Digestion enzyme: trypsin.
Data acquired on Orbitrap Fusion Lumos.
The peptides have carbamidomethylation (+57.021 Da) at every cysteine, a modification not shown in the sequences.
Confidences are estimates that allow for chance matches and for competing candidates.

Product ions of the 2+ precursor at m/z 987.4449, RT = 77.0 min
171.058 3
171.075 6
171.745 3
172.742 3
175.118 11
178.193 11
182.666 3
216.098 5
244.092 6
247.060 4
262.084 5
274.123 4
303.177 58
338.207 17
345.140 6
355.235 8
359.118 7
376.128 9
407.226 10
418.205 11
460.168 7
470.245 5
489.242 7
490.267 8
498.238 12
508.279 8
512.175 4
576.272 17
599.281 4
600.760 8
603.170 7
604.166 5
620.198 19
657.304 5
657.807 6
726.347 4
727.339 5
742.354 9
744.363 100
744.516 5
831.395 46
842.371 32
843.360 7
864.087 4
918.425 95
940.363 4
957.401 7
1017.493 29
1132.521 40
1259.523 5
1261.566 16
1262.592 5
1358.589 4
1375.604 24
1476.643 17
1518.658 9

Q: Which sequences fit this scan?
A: (-17.03)-QLLCTNEDVSSPASADQR
How sure: almost certain, 99%

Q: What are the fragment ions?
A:
ion	m/z
y1	175.118
y2	303.177
y3	418.205
y4	489.242
y5	576.272
y7	744.363
y8	831.395
y9	918.425
y10	1017.493
y11	1132.521
y12	1261.566
y13	1375.604
y14	1476.643
b3	338.207
b4	498.238
b5	599.281
b7	842.371
b8	957.401
y7-H2O	726.347
y7-NH3	727.339
y13-NH3	1358.589
b8-NH3	940.363
a4	470.245
TN internal	216.098
NE internal	244.092
CT internal	262.084
LC internal	274.123
TNE internal	345.140
NED internal	359.118
CTN internal	376.128
TNED internal	460.168

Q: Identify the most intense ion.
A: The identity of the m/z 744.363 peak is y7: the last 7 residues (PASADQR), charge 1+.

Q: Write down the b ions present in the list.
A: b3, b4, b5, b7 and b8.

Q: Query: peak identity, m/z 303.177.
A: Assignment for m/z 303.177: y2, i.e. the last 2 residues (QR), charge 1+.